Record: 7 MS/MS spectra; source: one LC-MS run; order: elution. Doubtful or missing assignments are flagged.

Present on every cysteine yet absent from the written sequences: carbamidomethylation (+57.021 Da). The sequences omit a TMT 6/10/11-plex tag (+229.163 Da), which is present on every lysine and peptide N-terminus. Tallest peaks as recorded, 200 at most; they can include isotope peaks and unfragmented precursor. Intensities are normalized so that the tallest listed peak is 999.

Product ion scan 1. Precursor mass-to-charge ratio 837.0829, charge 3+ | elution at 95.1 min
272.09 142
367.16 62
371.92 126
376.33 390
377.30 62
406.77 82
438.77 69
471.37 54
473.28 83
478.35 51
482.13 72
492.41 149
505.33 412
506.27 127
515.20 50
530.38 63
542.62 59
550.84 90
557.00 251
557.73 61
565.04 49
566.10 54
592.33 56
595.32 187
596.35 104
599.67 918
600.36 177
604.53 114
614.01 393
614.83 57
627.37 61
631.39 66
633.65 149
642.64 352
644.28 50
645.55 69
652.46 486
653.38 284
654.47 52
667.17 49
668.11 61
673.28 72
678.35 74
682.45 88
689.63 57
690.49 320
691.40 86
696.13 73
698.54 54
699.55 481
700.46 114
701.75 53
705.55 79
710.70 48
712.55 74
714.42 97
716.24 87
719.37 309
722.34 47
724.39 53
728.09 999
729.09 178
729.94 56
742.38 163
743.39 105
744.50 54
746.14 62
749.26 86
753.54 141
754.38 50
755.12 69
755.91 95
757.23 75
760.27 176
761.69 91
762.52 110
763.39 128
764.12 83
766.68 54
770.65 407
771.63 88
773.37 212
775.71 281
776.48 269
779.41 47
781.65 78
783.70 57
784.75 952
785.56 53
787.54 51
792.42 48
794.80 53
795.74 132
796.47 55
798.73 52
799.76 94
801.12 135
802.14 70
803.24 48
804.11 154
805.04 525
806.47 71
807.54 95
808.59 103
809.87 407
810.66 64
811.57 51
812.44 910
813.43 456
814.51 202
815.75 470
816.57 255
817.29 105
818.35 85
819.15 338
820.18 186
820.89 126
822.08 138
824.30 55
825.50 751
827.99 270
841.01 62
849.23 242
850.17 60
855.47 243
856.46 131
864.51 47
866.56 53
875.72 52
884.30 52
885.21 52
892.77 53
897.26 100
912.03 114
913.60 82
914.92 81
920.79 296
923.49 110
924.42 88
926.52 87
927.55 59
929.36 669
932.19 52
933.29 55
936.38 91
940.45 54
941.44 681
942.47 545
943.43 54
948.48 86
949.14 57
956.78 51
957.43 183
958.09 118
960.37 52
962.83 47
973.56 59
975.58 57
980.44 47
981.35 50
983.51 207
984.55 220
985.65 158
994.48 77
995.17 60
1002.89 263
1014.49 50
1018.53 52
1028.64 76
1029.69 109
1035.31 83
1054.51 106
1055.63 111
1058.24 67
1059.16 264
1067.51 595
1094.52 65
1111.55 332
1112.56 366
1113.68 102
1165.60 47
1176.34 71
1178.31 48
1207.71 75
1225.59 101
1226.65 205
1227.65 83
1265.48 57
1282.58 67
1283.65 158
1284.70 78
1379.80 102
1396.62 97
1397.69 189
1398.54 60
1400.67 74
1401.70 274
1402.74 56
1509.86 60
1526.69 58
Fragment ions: y1 (376.33); y2 (505.33); y3 (652.46); y4 (812.44); y4^2 (406.77); y5 (941.44); y6 (1054.51); y7 (1111.55); y8 (1225.59); y9 (1282.58); y10 (1396.62); y11^2 (763.39); y14^2 (957.43); b1 (367.16); b3 (595.32); b4 (742.38); b4^2 (371.92); b5 (855.47); b6 (983.51); b6^2 (492.41); b7 (1112.56); b7^2 (557.00); b8 (1226.65); b8^2 (614.01); b9 (1283.65); b9^2 (642.64); b10 (1397.69); b10^2 (699.55); b11^2 (728.09); b12^2 (784.75); b13^2 (849.23); b14^2 (929.36); y5-H2O (923.49); b4-H2O (724.39); a4 (714.42); y1 13C (377.30); y2 13C (506.27); y4 13C (813.43); b5 13C (856.46); b7 13C (1113.68); b8 13C (1227.65); b9 13C (1284.70); b10 13C (1398.54)
Suggested sequence: HDIM[+15.9949]IQENGNGLECFEK at M+1 (high, 90%); HDIM[+15.9949]IQEN[+0.9840]GNGLECFEK (very low, 5%)
Chemical formula: C101[13C]8H172N26[15N]2O35S2; Share of listed intensity explained: 38%; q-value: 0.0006; Precursor neutral mass: 2508.227 Da (M+1 peak)

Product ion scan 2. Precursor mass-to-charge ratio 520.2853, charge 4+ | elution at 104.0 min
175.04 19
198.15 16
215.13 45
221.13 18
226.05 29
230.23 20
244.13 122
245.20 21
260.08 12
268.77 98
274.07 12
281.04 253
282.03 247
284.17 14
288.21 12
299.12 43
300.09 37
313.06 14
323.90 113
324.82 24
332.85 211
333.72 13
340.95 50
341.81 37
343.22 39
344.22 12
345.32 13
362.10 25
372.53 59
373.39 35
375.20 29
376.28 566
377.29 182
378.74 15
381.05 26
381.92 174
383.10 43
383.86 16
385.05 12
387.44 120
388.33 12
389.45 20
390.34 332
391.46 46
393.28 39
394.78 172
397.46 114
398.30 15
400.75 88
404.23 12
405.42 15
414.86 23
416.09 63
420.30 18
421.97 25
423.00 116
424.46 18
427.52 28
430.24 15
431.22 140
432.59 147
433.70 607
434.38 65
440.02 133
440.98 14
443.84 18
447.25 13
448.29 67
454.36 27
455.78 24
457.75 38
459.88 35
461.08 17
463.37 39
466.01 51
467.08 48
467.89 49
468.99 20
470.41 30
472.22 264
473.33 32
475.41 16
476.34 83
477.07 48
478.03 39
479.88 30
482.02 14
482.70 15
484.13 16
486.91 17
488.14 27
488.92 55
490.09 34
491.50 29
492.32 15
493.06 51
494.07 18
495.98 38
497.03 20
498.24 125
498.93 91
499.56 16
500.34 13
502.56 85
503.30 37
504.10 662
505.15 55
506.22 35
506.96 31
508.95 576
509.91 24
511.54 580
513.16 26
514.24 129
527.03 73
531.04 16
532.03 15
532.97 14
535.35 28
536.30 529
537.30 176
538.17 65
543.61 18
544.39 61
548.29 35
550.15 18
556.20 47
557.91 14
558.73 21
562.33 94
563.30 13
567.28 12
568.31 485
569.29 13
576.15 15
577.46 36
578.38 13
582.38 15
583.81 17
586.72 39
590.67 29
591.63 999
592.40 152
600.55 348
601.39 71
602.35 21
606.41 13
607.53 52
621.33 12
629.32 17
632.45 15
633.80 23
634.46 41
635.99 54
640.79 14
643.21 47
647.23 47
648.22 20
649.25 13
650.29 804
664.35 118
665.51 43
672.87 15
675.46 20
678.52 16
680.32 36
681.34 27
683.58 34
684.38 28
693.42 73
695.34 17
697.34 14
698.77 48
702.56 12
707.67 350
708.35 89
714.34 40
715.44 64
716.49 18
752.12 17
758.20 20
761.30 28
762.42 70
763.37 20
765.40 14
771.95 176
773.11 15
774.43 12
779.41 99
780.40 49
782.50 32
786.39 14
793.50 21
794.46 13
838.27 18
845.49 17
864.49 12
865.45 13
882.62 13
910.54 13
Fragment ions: y1 (376.28); y2 (536.30); y2^2 (268.77); y3 (664.35); y3^2 (332.85); y4 (779.41); y4^2 (390.34); y5^2 (440.02); b4 (680.32); b5 (793.50); b5^2 (397.46); b7^2 (476.34); b9^2 (600.55); b10^2 (650.29); b11^2 (707.67); y1 13C (377.29); y2 13C (537.30); y3 13C (665.51); y4 13C (780.40); b5 13C (794.46)
Suggested sequence: HAELIASTFVDQCK at M+1 (very high, 99%)
Chemical formula: C86[13C]8H151N21[15N]2O27S; Share of listed intensity explained: 28%; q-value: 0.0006; Precursor neutral mass: 2077.112 Da (M+1 peak)

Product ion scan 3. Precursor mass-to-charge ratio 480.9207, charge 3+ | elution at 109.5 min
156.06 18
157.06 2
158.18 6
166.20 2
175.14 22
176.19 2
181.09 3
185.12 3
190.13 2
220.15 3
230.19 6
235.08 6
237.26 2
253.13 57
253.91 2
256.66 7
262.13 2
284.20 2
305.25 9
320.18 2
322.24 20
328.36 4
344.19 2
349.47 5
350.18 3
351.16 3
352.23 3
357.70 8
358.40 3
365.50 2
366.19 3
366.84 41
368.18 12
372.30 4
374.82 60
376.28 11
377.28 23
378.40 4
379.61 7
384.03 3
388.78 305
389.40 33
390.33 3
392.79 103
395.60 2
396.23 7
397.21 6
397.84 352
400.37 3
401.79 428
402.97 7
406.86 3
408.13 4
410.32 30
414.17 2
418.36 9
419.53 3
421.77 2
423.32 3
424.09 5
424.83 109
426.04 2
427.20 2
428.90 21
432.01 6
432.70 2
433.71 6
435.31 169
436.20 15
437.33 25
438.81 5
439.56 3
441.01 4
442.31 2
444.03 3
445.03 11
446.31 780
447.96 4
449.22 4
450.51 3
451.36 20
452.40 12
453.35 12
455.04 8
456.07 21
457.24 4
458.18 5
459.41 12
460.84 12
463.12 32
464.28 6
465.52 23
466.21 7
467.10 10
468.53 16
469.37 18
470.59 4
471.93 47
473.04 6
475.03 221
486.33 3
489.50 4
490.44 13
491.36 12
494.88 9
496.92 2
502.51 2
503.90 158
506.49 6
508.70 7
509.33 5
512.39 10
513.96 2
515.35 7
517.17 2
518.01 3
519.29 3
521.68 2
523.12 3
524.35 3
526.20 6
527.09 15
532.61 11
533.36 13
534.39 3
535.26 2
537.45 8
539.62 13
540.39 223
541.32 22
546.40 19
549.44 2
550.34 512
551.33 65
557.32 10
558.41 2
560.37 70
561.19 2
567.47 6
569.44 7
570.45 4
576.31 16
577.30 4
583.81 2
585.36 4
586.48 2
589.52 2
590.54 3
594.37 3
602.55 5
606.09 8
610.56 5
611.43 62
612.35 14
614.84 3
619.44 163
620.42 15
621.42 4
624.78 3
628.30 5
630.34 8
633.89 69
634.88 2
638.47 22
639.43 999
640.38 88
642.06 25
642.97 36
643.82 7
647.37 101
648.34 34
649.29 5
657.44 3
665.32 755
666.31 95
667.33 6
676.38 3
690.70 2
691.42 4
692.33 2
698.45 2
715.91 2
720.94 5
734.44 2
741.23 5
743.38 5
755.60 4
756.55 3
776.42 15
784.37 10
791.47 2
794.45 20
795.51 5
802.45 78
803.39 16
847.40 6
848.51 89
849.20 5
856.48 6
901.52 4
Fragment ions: y1 (175.14); y2 (322.24); y3 (435.31); y4 (550.34); y5 (665.32); y6 (802.45); y6^2 (401.79); y7^2 (451.36); b1 (377.28); b2 (540.39); b3 (639.43); b4^2 (388.78); b5^2 (446.31); b6^2 (503.90); b7^2 (560.37); b8^2 (633.89); y5-H2O (647.37); y6-H2O^2 (392.79); b5-H2O^2 (437.33); a3 (611.43); parent-H2O^3 (475.03); b1 13C (378.40); y3 13C (436.20); b2 13C (541.32); b3 13C (640.38); y5 13C (666.31); y6 13C (803.39)
Suggested sequence: FYVHN[+0.9840]DIFR (very high, 99%)
Chemical formula: C66[13C]4H98N15[15N]O17; Share of listed intensity explained: 72%; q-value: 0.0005; Precursor neutral mass: 1439.740 Da

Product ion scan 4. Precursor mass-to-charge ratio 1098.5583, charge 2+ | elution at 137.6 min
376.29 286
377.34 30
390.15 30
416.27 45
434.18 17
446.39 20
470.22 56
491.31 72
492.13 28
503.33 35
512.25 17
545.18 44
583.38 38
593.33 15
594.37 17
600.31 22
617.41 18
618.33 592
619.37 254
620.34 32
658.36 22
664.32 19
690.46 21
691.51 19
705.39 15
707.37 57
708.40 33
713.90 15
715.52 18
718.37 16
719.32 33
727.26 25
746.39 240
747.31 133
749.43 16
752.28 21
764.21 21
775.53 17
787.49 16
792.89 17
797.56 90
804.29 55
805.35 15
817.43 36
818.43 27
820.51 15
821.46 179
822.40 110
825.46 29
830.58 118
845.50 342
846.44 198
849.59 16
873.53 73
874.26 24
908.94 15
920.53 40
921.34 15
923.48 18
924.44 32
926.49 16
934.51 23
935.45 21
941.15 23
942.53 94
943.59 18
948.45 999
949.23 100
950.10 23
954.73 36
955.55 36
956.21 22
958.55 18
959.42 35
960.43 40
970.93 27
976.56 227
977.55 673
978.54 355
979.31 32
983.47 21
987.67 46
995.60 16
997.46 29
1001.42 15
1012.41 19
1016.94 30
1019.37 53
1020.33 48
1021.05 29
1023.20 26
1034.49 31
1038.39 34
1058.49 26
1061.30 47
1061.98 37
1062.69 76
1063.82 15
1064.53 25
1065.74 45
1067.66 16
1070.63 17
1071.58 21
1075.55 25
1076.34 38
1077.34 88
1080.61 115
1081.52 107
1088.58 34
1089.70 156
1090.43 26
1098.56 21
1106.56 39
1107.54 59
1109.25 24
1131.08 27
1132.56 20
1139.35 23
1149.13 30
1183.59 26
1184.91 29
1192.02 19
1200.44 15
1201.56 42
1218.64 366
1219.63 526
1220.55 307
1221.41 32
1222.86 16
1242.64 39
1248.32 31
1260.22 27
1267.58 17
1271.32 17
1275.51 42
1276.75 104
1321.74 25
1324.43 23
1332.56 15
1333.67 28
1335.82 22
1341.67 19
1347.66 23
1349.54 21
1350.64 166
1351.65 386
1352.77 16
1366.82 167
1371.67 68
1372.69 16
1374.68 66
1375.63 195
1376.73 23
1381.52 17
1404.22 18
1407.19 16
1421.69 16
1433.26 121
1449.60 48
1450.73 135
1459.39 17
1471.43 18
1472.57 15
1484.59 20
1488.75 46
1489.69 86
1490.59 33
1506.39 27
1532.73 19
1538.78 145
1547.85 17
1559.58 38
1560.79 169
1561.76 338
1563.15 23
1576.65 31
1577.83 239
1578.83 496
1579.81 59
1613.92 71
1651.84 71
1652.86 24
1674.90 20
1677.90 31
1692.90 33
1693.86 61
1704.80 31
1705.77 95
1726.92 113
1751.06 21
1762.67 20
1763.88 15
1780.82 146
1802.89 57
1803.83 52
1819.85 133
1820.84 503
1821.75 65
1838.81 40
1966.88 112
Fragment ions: y1 (376.29); y2 (491.31); y3 (620.34); y4 (707.37); y5 (821.46); y6 (920.53); y7 (977.55); y8 (1106.56); y9 (1219.63); y10 (1350.64); y12 (1577.83); y13 (1692.90); b1 (416.27); b2 (503.33); b3 (618.33); b4 (746.39); b5 (845.50); b6 (976.56); b8 (1218.64); b10 (1374.68); b11 (1488.75); b13 (1704.80); b14 (1819.85); y4-NH3 (690.46); y8-H2O (1088.58); y10-NH3 (1333.67); y12-NH3 (1560.79); y13-H2O (1674.90); b3-H2O (600.31); b7-H2O (1071.58); b14-NH3 (1802.89); a5 (817.43); a6 (948.45); y1 13C (377.34); y2 13C (492.13); b3 13C (619.37); y4 13C (708.40); b4 13C (747.31); y5 13C (822.40); b5 13C (846.44); y6 13C (921.34); y7 13C (978.54); y9 13C (1220.55); b14-NH3 13C (1803.83)
Suggested sequence: WSDQVMLEGVNSEDK at M+1 (very high, 99%)
Chemical formula: C89[13C]8H153N21[15N]2O32S; Share of listed intensity explained: 49%; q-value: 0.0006; Precursor neutral mass: 2195.102 Da (M+1 peak)

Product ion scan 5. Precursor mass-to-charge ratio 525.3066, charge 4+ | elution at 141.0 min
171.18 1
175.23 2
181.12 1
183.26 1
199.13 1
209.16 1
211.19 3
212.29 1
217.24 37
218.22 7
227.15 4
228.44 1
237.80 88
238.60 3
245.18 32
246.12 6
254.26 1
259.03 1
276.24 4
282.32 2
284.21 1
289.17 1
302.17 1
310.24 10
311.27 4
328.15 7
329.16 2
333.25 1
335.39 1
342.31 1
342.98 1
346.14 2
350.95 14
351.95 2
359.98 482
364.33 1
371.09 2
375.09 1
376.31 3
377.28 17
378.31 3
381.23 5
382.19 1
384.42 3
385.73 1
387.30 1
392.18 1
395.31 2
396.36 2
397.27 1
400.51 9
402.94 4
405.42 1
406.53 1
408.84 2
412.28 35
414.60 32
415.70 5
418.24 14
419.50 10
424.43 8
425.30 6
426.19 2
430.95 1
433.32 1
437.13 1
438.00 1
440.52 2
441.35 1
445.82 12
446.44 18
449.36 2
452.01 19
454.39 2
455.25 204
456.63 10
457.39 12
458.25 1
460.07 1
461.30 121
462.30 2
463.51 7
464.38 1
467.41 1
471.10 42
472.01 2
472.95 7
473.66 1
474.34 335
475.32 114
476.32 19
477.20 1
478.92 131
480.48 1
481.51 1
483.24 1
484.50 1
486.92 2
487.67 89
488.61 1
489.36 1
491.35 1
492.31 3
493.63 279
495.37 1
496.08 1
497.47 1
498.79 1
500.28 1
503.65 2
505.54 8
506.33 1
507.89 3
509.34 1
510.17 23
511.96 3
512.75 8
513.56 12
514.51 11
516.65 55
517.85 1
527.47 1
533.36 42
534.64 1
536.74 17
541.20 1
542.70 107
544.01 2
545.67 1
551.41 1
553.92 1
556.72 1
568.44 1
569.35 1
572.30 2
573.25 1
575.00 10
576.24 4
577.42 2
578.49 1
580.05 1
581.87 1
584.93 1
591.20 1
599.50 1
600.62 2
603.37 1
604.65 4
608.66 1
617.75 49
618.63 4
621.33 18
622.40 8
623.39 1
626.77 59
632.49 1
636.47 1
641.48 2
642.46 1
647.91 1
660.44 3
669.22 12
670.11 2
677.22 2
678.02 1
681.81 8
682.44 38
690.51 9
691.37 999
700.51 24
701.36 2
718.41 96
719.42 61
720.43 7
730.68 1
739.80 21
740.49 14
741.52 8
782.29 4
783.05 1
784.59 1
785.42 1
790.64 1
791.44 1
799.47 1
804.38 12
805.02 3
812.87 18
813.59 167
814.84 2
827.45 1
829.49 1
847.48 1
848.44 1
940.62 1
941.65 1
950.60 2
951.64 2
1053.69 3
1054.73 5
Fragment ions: y4 (474.34); y4^2 (237.80); y6 (718.41); y6^2 (359.98); b5^2 (414.60); b6^2 (471.10); b9^2 (626.77); b10^2 (691.37); b10^3 (461.30); b11^2 (739.80); b11^3 (493.63); b12^3 (542.70); y6-H2O (700.51); b10-H2O^3 (455.25); b11-H2O^3 (487.67); a2 (412.28); y4 13C (475.32); y6-H2O 13C (701.36)
Suggested sequence: PLHLHIIPTEPFPTTR (high, 90%)
Chemical formula: C96[13C]4H157N24[15N]O24; Share of listed intensity explained: 72%; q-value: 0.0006; Precursor neutral mass: 2097.197 Da

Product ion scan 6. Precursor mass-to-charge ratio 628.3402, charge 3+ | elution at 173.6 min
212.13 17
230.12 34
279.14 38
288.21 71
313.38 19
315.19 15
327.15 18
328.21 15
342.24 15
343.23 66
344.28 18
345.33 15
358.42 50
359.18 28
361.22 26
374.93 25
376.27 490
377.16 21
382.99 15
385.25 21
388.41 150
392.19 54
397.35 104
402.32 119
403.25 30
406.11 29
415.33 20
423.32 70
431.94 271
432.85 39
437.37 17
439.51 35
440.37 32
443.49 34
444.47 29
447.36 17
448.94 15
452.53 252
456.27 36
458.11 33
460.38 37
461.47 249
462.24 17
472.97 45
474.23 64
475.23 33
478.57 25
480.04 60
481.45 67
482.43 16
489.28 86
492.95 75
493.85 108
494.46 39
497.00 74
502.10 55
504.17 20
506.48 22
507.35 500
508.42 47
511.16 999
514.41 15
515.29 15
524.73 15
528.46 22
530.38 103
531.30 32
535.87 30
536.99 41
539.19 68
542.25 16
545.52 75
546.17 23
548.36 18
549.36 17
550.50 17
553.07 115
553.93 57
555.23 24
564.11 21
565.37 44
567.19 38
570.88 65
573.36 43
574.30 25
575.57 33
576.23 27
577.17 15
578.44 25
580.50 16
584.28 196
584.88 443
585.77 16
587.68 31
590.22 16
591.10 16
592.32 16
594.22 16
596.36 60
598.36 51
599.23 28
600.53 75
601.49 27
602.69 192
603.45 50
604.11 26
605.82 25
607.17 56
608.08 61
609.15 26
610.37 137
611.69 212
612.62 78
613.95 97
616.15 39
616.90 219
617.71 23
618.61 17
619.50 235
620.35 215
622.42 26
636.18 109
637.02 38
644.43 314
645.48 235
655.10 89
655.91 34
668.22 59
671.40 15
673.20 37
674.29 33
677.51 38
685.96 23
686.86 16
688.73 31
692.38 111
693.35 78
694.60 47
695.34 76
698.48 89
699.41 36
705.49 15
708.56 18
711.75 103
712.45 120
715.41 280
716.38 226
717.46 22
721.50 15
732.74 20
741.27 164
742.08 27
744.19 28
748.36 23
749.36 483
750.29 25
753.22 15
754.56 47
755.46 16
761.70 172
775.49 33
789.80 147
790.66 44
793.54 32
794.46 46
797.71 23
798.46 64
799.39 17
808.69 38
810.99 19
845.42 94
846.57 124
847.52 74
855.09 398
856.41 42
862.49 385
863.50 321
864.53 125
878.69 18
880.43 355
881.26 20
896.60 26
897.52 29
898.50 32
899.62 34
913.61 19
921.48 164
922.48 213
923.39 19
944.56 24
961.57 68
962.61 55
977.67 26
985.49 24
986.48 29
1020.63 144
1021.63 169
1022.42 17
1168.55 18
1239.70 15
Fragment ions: y2 (288.21); y3 (402.32); y4 (530.38); y5 (644.43); y6 (715.41); y7 (862.49); y7^2 (431.94); y8 (961.57); b1 (343.23); b4 (692.38); b5 (793.54); b6 (921.48); b6^2 (461.47); b7 (1020.63); b7^2 (511.16); b8^2 (584.28); b11^2 (741.27); y6-NH3 (698.48); y7-NH3 or b13-H2O^2 (845.42); y3 13C (403.25); y4 13C (531.30); y6-NH3 13C (699.41)
Suggested sequence: LDSFTQVFANQNLR at M+1 (low, 50%); LDSFTQ[+0.9840]VFANQNLR (low, 40%); LDSFTQVFAN[+0.9840]QNLR (very low, 5%)
Precursor neutral mass: 1881.999 Da (M+1 peak)

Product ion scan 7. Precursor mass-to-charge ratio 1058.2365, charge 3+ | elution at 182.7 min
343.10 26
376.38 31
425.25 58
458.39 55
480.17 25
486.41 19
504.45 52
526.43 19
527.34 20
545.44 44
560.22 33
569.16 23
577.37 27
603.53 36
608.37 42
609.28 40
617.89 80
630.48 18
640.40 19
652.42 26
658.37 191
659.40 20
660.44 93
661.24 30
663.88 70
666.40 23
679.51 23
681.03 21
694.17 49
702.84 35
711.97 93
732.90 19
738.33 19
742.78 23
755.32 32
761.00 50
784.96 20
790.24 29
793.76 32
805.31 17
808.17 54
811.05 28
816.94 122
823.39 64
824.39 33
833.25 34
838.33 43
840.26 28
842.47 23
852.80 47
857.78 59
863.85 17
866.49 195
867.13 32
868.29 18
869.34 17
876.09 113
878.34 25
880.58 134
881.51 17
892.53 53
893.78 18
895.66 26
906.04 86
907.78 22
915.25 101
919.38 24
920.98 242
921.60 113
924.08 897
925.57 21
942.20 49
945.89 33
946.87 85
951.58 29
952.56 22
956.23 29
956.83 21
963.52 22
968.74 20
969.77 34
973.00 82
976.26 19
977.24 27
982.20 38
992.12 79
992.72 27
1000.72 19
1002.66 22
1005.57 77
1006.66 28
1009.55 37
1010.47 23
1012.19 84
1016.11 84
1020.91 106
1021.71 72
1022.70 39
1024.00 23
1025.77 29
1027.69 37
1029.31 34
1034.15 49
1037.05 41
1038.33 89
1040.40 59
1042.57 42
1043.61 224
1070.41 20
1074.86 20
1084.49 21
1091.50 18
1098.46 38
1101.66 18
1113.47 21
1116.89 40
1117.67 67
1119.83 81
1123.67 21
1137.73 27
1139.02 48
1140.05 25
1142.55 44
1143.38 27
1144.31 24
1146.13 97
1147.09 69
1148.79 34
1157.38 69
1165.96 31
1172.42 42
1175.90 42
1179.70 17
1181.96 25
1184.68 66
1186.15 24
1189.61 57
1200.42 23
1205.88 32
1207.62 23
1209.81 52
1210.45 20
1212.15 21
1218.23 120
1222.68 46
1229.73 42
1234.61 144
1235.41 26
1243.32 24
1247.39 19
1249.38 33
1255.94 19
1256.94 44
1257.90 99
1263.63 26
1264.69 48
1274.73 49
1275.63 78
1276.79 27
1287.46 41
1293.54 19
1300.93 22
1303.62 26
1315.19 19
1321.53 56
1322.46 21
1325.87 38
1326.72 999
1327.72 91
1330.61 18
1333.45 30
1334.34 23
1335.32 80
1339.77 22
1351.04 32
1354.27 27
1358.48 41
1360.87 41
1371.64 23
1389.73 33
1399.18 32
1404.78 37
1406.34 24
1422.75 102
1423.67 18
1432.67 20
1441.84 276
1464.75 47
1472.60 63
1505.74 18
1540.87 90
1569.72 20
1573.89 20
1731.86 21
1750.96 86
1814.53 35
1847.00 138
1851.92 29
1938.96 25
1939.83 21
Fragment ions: y1 (376.38); y4 (660.44); y6 (880.58); y7 (1043.61); y9 (1229.73); y10 (1326.72); y11 (1441.84); y12 (1540.87); y14 (1750.96); y14^2 (876.09); y15 (1851.92); y16 (1938.96); y23^3 (906.04); b2 (458.39); b4 (658.37); b6 (892.53); b7 (1005.57); b9 (1234.61); b9^2 (617.89); b11 (1422.75); b11^2 (711.97); b13^2 (816.94); b14^2 (866.49); b15 (1847.00); b15^2 (924.08); b16^2 (973.00); b17^2 (1016.11); b3-H2O (527.34); b11-H2O (1404.78); b15-H2O^2 (915.25); b4 13C (659.40); y6 13C (881.51); b7 13C (1006.66); y10 13C (1327.72); b11 13C (1423.67); y16 13C (1939.83)
Suggested sequence: IDSIPHLNN[+0.9840]STPLVDPSVYGYGVQK (high, 90%); IDSIPHLN[+0.9840]NSTPLVDPSVYGYGVQK (very low, 5%)
Chemical formula: C138[13C]8H228N32[15N]2O44; Share of listed intensity explained: 44%; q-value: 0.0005; Precursor neutral mass: 3171.688 Da

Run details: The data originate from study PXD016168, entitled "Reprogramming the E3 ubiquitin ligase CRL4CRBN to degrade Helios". Organism(s): Homo sapiens. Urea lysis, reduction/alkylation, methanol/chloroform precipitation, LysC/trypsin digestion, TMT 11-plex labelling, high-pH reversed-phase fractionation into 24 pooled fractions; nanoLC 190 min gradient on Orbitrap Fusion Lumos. Experimental condition: run type: fraction series; strain: Jurkat; material: cells; health: T-cell acute lymphoblastic leukemia cell line; time: 4 hours; tmt channels: vehicle (DMSO) x3, ALV1 1 µM, ALV2 1 µM; fraction: 7. Proteolysis: trypsin. Recorded with CID fragmentation (instrument: Orbitrap Fusion Lumos). The fragment scans are low resolution (about ±0.5 m/z).